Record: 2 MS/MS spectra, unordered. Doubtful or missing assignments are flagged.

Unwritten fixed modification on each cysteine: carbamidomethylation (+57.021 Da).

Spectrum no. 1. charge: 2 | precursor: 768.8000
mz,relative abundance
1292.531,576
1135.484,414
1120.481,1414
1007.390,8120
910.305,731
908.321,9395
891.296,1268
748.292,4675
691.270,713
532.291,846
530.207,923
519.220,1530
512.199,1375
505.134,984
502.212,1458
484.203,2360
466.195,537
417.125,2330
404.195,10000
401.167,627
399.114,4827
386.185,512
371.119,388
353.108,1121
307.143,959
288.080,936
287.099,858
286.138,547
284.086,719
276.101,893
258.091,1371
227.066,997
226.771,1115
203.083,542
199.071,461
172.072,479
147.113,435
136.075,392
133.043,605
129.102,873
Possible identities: {"EN(deam)GDIVCGGDDPCK": 0.95}
PTMs: deamidation on N2; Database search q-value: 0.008; Observed mass: 1535.585 Da
Peak labels: 129.10 [y1-H2O+], 133.04 [imm(C(cam))], 147.11 [y1+], 227.07 [b2-H2O+], 258.09 [internal PC], 284.09 [b3-H2O+], 286.14 [internal GDI], 288.08 [internal N(deam)GD], 307.14 [y2+], 386.19 [y3-H2O+], 399.11 [b4-H2O+], 401.17 [internal N(deam)GDI], 404.20 [y3+], 417.13 [b4+], 502.21 [a5+], 512.20 [b5-H2O+], 519.22 [y4+], 530.21 [b5+], 691.27 [y6+], 748.29 [y7+], 891.30 [y8-NH3+], 908.32 [y8+], 1007.39 [y9+], 1120.48 [y10+], 1292.53 [y12+]

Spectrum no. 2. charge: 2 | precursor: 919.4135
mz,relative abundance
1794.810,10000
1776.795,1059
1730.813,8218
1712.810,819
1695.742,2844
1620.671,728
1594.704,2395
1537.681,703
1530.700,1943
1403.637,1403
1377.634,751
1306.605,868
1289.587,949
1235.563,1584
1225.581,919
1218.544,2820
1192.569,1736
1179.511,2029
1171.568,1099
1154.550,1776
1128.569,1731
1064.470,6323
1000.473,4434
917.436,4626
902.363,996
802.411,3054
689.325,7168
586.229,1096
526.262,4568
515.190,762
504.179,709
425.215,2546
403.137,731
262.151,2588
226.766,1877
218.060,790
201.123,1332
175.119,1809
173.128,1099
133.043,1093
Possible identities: {"VTGCNAK(carb)M(ox)DIYTYSR": 0.75, "(carb)-VTGCNAKM(ox)DIYTYSR": 0.10}
Observed mass: 1836.812 Da
Peak labels (first sequence): 133.04 [imm(C(cam))], 173.13 [a2+], 175.12 [y1+], 201.12 [b2+], 218.06 [internal GC], 262.15 [y2+], 403.14 [internal GCNA], 425.22 [y3+], 515.19 [b5-NH3+], 526.26 [y4+], 586.23 [b6-NH3+], 689.33 [y5+], 802.41 [y6+], 917.44 [y7+], 1000.47 [y8-CH4SO+], 1064.47 [y8+], 1171.57 [y9-CH4SO+], 1218.54 [y9-NH3+], 1235.56 [y9+], 1289.59 [y10-NH3+], 1306.61 [y10+], 1403.64 [y11-NH3+], 1620.67 [y13-NH3+]

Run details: Pooled venom per species (30 µg) reduced, alkylated, FASP trypsin digestion, StageTip C18 desalting; 100 ng injected in triplicate on PepMap Neo C18 nanoLC, Orbitrap Exploris 480, positive DDA top-20 HCD. The sample: material: venom (pooled per species); extract: in-solution tryptic digest (FASP); setting: wild-caught, Amazon rainforest. Protease used: trypsin. The experiment used Orbitrap Exploris 480 as its mass spectrometer.